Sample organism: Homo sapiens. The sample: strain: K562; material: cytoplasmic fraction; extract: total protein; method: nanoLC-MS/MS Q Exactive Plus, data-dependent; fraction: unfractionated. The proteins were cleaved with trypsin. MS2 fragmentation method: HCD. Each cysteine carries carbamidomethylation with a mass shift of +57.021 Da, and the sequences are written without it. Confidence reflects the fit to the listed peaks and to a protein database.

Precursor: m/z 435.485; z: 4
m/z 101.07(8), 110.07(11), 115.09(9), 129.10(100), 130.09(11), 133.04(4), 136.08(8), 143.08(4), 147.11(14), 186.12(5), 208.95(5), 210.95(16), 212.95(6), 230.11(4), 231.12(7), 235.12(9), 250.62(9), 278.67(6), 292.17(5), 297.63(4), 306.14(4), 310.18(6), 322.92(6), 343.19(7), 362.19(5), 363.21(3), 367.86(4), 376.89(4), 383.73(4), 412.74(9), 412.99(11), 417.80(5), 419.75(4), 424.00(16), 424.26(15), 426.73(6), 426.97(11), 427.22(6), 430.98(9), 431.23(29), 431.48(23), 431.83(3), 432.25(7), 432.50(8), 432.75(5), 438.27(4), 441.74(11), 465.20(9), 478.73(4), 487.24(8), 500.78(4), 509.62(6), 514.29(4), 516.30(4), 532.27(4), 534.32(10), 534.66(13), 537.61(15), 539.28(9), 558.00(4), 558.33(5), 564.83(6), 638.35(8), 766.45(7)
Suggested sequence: KCGKHQPHKVTQYK (0.99)
Modifications: only the fixed ones
Intensity explained: 50%
Observed mass: 1737.911 Da
Assignments:
m/z 101.07(8) = Q immonium, 110.07(11) = H immonium, 115.09(9) = n/a, 129.10(100) = y1-H2O, 130.09(11) = y1-NH3, 133.04(4) = C(cam) immonium, 136.08(8) = Y immonium, 143.08(4) = n/a, 147.11(14) = y1, 186.12(5) = n/a, 208.95(5) = n/a, 210.95(16) = n/a, 212.95(6) = n/a, 230.11(4) = n/a, 231.12(7) = n/a, 235.12(9) = n/a, 250.62(9) = n/a, 278.67(6) = n/a, 292.17(5) = y2-H2O, 297.63(4) = n/a, 306.14(4) = n/a, 310.18(6) = y2, 322.92(6) = n/a, 343.19(7) = n/a, 362.19(5) = n/a, 363.21(3) = PHK internal, 367.86(4) = b9+++, 376.89(4) = n/a, 383.73(4) = y6++, 412.74(9) = n/a, 412.99(11) = n/a, 417.80(5) = n/a, 419.75(4) = n/a, 424.00(16) = n/a, 424.26(15) = n/a, 426.73(6) = n/a, 426.97(11) = n/a, 427.22(6) = n/a, 430.98(9) = precursor-H2O++++, 431.23(29) = precursor-NH3++++, 431.48(23) = precursor-NH3++++ iso1, 431.83(3) = n/a, 432.25(7) = n/a, 432.50(8) = n/a, 432.75(5) = n/a, 438.27(4) = n/a, 441.74(11) = n/a, 465.20(9) = n/a, 478.73(4) = b8-NH3++, 487.24(8) = b8++, 500.78(4) = y8++, 509.62(6) = n/a, 514.29(4) = n/a, 516.30(4) = n/a, 532.27(4) = n/a, 534.32(10) = n/a, 534.66(13) = n/a, 537.61(15) = y13+++, 539.28(9) = y4, 558.00(4) = n/a, 558.33(5) = n/a, 564.83(6) = n/a, 638.35(8) = y5, 766.45(7) = y6